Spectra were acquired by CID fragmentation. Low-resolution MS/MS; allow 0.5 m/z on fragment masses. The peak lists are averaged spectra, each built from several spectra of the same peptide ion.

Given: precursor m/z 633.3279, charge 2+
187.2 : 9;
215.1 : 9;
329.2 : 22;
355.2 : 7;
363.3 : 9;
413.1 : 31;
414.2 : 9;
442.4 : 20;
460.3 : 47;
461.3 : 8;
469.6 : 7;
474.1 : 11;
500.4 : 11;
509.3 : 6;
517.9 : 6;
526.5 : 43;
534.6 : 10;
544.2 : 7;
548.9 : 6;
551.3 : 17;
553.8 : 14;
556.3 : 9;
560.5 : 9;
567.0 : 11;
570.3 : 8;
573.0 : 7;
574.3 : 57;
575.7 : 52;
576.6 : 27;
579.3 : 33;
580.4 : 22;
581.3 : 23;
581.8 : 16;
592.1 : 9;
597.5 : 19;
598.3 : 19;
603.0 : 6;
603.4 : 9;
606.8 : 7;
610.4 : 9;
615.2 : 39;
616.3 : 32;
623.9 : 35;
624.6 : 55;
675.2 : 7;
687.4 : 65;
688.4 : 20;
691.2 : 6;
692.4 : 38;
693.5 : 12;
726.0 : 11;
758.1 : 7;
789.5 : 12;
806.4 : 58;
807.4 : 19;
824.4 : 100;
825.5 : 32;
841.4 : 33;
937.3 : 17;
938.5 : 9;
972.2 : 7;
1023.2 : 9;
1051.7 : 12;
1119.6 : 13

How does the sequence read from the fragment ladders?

The precursor ion (m/z 633.3279, charge 2+) has a neutral mass of 1264.641 Da.

y series from the C-terminal end, starting value H2O + H+ (19.018):
y? 363.3: +344.3 = a gap, not read here
y? 460.3: +97.0 = P
y? 574.3: +114.0 = N
y? 687.4: +113.1 = L/I
y? 824.4: +137.0 = H
y? 1051.7: +227.3 = a gap, perhaps A + R, or K/Q + V, or L/I + N
From the final y ion to the full peptide (MH+): 213.9 = a gap, perhaps D + V, or L/I + T

b ions: N-terminus first, starting mass one proton (1.007):
b2 215.1: +214.1 = a gap, perhaps D + V, or L/I + T
b3 329.2: +114.1 = N
b4 442.4: +113.2 = L/I
b5 579.3: +136.9 = H
b6 692.4: +113.1 = L/I
b7 806.4: +114.0 = N
b? 1119.6: +313.2 = a gap, not read here
MH+ - H2O - last b ion: 128.0 = K/Q

From b 1119.6, y 363.3 and the neutral mass: 216.2 = a gap, perhaps C + L/I, or D + T, or E + S

Putting the steps together: [214.1]NLHLNP[216.2](K/Q). This is not a full sequence. Any L could be I.

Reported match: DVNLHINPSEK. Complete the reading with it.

DV accounts for the 214.1 gap (calc. 214.095).
SE accounts for the 216.2 gap (calc. 216.075).
Total: 1264.641 Da calculated, 1264.641 Da from the precursor.

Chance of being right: 99%
Matched peaks: 187.2 is a(2), 215.1 is b(2), 329.2 is b(3), 363.3 is y(3), 413.1 is y(7)++, 442.4 is b(4), 460.3 is y(4), 461.3 is y(4) M+1, 526.5 is y(9)++, 551.3 is a(5) or b(10)-H2O++, 556.3 is y(5)-H2O, 560.5 is b(10)++, 567.0 is y(10)-H2O++, 574.3 is y(5), 575.7 is y(10)++, 579.3 is b(5), 624.6 is precursor-H2O++, 687.4 is y(6), 688.4 is y(6) M+1, 692.4 is b(6), 693.5 is b(6) M+1, 789.5 is b(7)-NH3, 806.4 is b(7), 824.4 is y(7), 825.5 is y(7) M+1, 1051.7 is y(9), 1119.6 is b(10)